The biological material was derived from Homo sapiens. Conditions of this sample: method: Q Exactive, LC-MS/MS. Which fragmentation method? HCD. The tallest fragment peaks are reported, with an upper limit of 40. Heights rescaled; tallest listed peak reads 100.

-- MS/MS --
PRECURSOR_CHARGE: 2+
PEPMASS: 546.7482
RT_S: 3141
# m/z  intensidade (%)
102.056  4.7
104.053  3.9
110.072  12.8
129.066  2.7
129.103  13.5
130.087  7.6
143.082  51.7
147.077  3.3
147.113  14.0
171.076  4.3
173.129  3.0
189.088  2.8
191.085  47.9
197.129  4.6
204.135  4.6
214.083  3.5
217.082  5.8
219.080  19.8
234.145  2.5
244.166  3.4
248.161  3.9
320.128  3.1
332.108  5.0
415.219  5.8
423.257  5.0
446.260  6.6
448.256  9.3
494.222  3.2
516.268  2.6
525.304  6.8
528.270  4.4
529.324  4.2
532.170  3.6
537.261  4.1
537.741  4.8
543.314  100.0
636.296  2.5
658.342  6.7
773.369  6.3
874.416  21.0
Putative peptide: SMTDDPPTTK 0.99
Calculated monoisotopic mass: 1091.4805 Da; Intensity explained: 67%; Cleavages seen: 7 of 9; Protein match: NADH dehydrogenase [ubiquinone] 1 alpha subcomplex subunit 12 (NDUFA12, Q9UI09); Protein positions: 92-101; Organism: Homo sapiens; Precursor neutral mass: 1091.482 Da; Order not shown by the fragments: S1-M2, P7-T8
Peak identities:
- 104.053: M immonium
- 129.103: y1-H2O
- 130.087: y1-NH3
- 147.113: y1
- 189.088: internal-TD-CO
- 191.085: a2
- 217.082: internal-TD
- 219.080: b2
- 248.161: y2
- 320.128: b3
- 332.108: internal-TDD
- 446.260: y4
- 494.222: y9-H2O^2
- 525.304: y5-H2O
- 532.170: b5-H2O
- 537.741: precursor-H2O^2
- 543.314: y5
- 658.342: y6
- 773.369: y7
- 874.416: y8